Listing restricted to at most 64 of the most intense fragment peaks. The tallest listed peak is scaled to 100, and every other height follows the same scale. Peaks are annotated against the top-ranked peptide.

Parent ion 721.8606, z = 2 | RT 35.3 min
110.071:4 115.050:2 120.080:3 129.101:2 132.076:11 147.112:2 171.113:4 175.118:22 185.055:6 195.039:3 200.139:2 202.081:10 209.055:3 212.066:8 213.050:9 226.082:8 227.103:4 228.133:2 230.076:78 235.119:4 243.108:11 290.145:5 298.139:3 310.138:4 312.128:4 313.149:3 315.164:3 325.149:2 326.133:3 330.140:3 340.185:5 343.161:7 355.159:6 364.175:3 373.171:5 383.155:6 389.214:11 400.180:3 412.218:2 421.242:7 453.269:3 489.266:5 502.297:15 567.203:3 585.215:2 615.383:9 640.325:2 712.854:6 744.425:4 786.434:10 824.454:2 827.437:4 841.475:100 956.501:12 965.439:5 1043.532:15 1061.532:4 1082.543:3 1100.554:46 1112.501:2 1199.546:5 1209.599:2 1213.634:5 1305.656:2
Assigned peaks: 175.118 = y1; 290.145 = y2; 389.214 = y3; 502.297 = y4; 615.383 = y5; 744.425 = y6; 841.475 = y7; 421.242 = y7 2+; 956.501 = y8; 1043.532 = y9; 1100.554 = y10; 1213.634 = y11; 230.076 = b2; 343.161 = b3; 400.180 = b4; 824.454 = y7-NH3; 1082.543 = y10-H2O; 212.066 = b2-H2O; 213.050 = b2-NH3; 325.149 = b3-H2O; 326.133 = b3-NH3; 383.155 = b4-NH3; 585.215 = b6-NH3; 202.081 = a2; 315.164 = a3; 712.854 = precursor-H2O 2+; 171.113 = internal-LG; 200.139 = internal-NL-CO; 227.103 = internal-PE; 228.133 = internal-NL; 340.185 = internal-PEI; 373.171 = internal-LGSD; 453.269 = internal-PEII
Likeliest peptide: DNLGSDPEIIVDR
Estimated confidence: firm
Alternative assignments: none in contention
Modifications: none
Chemical formula: C60H99N17O24
Calculated mass: 1441.7049 Da
Intensity explained: 76%
Order not fixed by the main ion series: D1-N2

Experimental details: Digestion protease: trypsin. Data were collected with HCD fragmentation on Orbitrap Exploris 480.